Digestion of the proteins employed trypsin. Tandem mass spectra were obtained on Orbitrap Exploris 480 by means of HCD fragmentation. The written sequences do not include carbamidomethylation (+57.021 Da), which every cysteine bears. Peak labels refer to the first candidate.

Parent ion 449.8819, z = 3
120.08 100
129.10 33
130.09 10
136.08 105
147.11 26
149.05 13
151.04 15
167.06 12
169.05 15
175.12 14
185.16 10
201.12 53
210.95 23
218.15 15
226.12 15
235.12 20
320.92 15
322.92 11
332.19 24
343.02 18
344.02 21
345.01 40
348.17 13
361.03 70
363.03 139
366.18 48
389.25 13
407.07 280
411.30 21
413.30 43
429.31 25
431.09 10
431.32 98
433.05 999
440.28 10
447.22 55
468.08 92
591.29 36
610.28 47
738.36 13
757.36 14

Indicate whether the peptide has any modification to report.
Modifications to report: none.

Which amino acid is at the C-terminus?
K = lysine.

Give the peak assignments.
136.08: Y immonium | 120.08: F immonium | 447.22: y4 | 201.12: a2 | 366.18: b3 | 610.28: y5 | 591.29: b5 | 129.10: y1-H2O | 147.11: y1 | 332.19: y3 | 218.15: y2 | 757.36: y6 | 348.17: b3-H2O | 738.36: b6 | 130.09: y1-NH3

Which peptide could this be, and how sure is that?
DIHPQFYDNAK (secure, 99%)

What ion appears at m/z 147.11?
The ion y1 gives the peak at m/z 147.11; it corresponds to the last residue (K), charge 1+.

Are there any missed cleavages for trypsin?
Zero missed sites.

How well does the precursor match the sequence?
Using the theoretical m/z of 449.8824, one obtains an error of -1.2 ppm.

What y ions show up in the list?
y1, y2, y3, y4, y5 and y6.